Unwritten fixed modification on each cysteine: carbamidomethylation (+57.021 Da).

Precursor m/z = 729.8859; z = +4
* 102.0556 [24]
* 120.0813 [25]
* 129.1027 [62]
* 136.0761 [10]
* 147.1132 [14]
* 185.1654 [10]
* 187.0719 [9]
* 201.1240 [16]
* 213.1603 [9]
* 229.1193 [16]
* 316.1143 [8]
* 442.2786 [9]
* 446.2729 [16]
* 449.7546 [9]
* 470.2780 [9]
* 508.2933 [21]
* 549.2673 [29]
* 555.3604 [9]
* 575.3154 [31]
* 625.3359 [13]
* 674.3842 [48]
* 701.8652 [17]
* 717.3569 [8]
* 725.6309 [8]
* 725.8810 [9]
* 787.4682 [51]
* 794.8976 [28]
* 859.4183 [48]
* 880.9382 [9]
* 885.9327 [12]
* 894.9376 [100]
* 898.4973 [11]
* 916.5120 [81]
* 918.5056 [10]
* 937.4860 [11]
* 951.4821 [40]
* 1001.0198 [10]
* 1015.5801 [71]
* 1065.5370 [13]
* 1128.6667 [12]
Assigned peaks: 894.9376 (b17++); 916.5120 (y8); 1015.5801 (y9); 129.1027 (y1-H2O); 787.4682 (y7); 859.4183 (b16++); 674.3842 (y6); 951.4821 (b18++); 575.3154 (y5); 549.2673 (b5); 794.8976 (b15++); 120.0813 (F immonium); 102.0556 (E immonium); 508.2933 (y9++); 701.8652 (b13++); 229.1193 (internal EV); 446.2729 (y4); 201.1240 (internal SL); 147.1132 (y1); 1065.5370 (b20++); 1128.6667 (y10); 885.9327 (b17-H2O++); 898.4973 (y8-H2O); 1001.0198 (b19++); 185.1654 (internal IV-CO); 725.8810 (parent-NH3++++ iso1); 449.7546 (y8-H2O++); 187.0719 (internal GE); 213.1603 (internal IV); 717.3569 (b7); 725.6309 (parent-NH3++++); 316.1143 (internal GEE)
Call: KSGFEPASLKEEVGEEAIVELVENGKK
Match probability: 99%
Modified residues: none; Elemental formula: C128H210N32O45; Calculated mass: 2915.5128 Da; Error: +0.6 ppm; Explained intensity: 92%; Cleavages seen: 13 of 26; Protein: Myosin-9 (MYH9, P35579); Location: 38-64; Precursor neutral mass: 2915.514 Da; Residues the ladder does not order: K1-E5, P6-A7, S8-V13, G14-E15, N24-K26

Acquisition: Source organism: Homo sapiens. Sample conditions: material: kidney tissue; method: LC-MS/MS, Q Exactive HF. The peptide ions were fragmented by HCD.